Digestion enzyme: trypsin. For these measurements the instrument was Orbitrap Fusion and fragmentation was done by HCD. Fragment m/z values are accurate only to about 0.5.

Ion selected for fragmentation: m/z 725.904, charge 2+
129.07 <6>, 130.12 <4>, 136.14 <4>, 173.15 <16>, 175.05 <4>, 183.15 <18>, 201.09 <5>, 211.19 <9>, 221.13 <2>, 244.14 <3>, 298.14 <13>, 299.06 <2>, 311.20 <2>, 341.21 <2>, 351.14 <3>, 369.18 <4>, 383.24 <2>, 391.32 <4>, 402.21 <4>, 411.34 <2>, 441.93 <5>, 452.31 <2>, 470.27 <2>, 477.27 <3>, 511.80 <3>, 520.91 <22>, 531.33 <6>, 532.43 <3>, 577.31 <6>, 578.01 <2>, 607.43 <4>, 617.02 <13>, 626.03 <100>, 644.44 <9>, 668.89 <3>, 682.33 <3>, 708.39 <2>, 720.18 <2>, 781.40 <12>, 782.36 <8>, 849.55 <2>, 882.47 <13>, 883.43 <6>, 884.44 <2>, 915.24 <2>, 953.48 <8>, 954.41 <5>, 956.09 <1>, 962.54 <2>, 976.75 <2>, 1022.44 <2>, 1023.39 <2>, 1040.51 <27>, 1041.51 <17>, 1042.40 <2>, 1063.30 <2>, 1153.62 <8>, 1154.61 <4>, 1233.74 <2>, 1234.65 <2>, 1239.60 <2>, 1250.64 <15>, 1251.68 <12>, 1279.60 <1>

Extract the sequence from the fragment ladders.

Given a precursor m/z of 725.904 and a charge of 2+, the neutral mass equals 1449.793 Da.

y series read C-terminus first; origin at water plus a proton (19.018):
y1 175.05: +156.03 = R
y3 402.21: +227.16 = perhaps A + R, or K/Q + V, or L/I + N (order unknown)
y4 531.33: +129.12 = E
y5 644.44: +113.11 = L/I
y6 781.40: +136.96 = H
y7 882.47: +101.07 = T
y8 953.48: +71.01 = A
y9 1040.51: +87.03 = S
y10 1153.62: +113.11 = L/I
y11 1250.64: +97.02 = P
End of the y ladder to MH+: 200.16 = perhaps A + E, or C + P, or L/I + S, or T + V (order unknown)

b-ion series, N-terminus onward, starting at 1.007 (a proton):
b2 201.09: +200.08 = perhaps A + E, or C + P, or L/I + S, or T + V (order unknown)
b3 298.14: +97.05 = P

Partial sequence: [gap 200.08]PLSATHLE[gap 227.16]R. Each L may be isoleucine.

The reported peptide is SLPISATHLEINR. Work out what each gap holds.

200.08 = SL (calculated 200.116)
227.16 = IN (calculated 227.127)
Whole peptide: calculated 1449.794 Da, measured 1449.793.

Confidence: near certain
Explained peaks: 175.05 (y1+), 402.21 (y3+), 531.33 (y4+), 644.44 (y5+), 781.40 (y6+), 391.32 (y6++), 882.47 (y7+), 441.93 (y7++), 953.48 (y8+), 477.27 (y8++), 1040.51 (y9+), 520.91 (y9++), 1153.62 (y10+), 577.31 (y10++), 1250.64 (y11+), 626.03 (y11++), 682.33 (y12++), 201.09 (b2+), 298.14 (b3+), 511.80 (y9-H2O++), 617.02 (y11-H2O++), 183.15 (b2-H2O+), 173.15 (a2+), 470.27 (a5+), 782.36 (y6+ M+1), 883.43 (y7+ M+1), 954.41 (y8+ M+1), 1041.51 (y9+ M+1), 1154.61 (y10+ M+1), 1251.68 (y11+ M+1)